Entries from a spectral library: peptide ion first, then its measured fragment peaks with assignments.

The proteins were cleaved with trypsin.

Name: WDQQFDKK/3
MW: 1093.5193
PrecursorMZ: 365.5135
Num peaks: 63
104.077 39
110.071 313
113.110 24
116.071 58
120.081 689 immonium F
129.099 999
132.081 290
133.060 165
138.075 77
141.081 45
147.118 413
152.057 24
157.132 126
159.090 534 immonium W
170.060 736
173.146 59
175.119 137
185.125 61
190.203 80
195.112 23
201.124 30
203.098 122
209.091 22
211.142 45
217.081 24
226.126 172
233.245 46
240.108 61
244.125 231
251.151 24
253.145 64
254.089 30
259.152 451
260.197 62
271.144 220
275.208 273 y2
285.087 102
302.114 48 b2
307.187 24
316.193 26
321.230 66
338.696 160
357.224 161
360.173 31
390.234 165 y3
413.150 39 b3-NH3
430.169 86 b3
446.225 40
466.265 68
470.332 47
537.304 163 y4
547.406 88
626.243 43
648.328 99 y5-NH3
659.370 164
665.358 73 y5
677.443 349
694.413 248
711.429 169
729.437 91
759.370 54
776.396 107 y6-NH3
908.459 103
Estimated probability: 99%

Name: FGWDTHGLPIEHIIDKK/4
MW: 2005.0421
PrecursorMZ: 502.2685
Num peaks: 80
103.054 20
110.071 241 immonium H
116.070 20
120.081 999 immonium F
124.112 17
129.101 278 y1-H2O
132.080 51
136.075 69
141.102 34
143.095 50
147.112 148 y1
149.044 168
156.150 24
159.092 95 immonium W
167.055 53
169.133 156
175.119 70
177.102 82 a2
183.150 31
186.125 15
195.087 22
197.129 38
201.124 34
201.168 33
205.094 47 b2
211.144 17
216.111 35
233.134 369
235.128 151
239.092 28
244.119 46
251.150 20
257.198 26 y2-H2O
259.140 105
263.124 47
275.208 119 y2
281.051 132
299.065 345
302.139 47
344.971 88
359.029 78
375.180 45
393.192 40
403.176 40
415.036 235
421.190 43
429.230 80
433.247 76 y7-NH3++
434.733 52
439.209 65
449.179 109
467.192 64
475.234 52
485.211 70
522.302 104
594.345 211
616.402 55 y5
741.411 645
753.470 37 y6
767.346 84
818.446 54
821.432 93
826.449 243
850.451 40
863.474 79
863.490 54
865.481 168 y7-NH3
886.467 60
913.441 246
938.536 145
1003.561 136
1092.638 57 y9
1092.647 102
1106.530 66 b10-H2O
1243.571 84
1262.741 43 y11
1356.677 33
1399.801 60 y12
1584.783 71
1858.964 128 y16
Estimated probability: 99%